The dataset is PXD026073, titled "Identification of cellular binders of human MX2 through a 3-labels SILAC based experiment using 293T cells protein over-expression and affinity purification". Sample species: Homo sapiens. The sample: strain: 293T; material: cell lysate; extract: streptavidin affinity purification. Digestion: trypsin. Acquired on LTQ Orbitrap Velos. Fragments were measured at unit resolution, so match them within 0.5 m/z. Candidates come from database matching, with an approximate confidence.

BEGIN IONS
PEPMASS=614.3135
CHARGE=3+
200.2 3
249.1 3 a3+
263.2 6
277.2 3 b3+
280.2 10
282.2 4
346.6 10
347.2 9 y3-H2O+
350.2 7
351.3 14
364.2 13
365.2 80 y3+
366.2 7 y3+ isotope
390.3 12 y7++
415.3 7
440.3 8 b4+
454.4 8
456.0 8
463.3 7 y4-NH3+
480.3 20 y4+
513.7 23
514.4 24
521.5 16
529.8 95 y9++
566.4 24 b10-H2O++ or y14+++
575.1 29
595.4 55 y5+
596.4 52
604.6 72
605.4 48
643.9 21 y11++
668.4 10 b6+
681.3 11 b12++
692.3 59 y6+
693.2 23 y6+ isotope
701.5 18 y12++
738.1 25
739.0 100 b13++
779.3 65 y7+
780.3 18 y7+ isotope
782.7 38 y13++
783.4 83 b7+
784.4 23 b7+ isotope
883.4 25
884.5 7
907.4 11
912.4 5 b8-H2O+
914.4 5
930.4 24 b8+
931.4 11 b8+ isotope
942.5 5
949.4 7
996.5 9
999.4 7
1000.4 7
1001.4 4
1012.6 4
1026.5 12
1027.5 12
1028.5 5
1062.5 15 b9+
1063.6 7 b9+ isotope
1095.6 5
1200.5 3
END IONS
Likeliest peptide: SGK[Label:2H(4)]YDLDFK[Label:2H(4)]SPDDPSR[Label:13C(6)] - 0.99
Mods: a SILAC label on K3, a SILAC label on K9 and a heavy SILAC label on R16
Chemical formula: C73[13C]6H111[2H]8N21O29
Calculated mass: 1839.9186 Da
Mass error: +0.0 ppm
Matched intensity: 63%
Backbone bonds with an ion: 11 of 15
Protein's organism: Homo sapiens
Measured neutral mass: 1839.919 Da
Order not fixed by the main ion series: S1-K3, P14-R16